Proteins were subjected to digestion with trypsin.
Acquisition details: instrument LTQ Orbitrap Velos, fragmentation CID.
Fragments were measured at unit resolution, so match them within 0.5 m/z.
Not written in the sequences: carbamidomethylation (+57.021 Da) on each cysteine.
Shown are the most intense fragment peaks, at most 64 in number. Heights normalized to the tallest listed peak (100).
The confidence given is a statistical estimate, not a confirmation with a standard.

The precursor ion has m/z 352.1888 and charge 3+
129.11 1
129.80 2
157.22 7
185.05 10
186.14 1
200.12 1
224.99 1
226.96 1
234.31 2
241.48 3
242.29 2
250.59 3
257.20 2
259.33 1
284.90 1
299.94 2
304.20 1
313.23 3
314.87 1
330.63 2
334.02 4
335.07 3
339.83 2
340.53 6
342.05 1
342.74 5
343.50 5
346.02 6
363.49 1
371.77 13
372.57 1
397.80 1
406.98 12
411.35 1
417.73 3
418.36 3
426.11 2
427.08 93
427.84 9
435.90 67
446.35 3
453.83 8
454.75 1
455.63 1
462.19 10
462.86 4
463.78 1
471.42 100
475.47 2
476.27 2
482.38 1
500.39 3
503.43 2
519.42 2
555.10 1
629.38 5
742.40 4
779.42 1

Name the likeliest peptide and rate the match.
IAQLEEHSK [99%]

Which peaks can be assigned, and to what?
ion	m/z
y2	234.31
y4	500.39
y4 2+	250.59
y5	629.38
y6	742.40
y6 2+	371.77
y7 2+	435.90
y8 2+	471.42
b2	185.05
b3	313.23
b6 2+	342.74
y8-H2O 2+	462.19

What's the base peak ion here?
The peak at m/z 471.42 is assigned to y8 2+, which represents the last 8 residues (AQLEEHSK), charge 2+.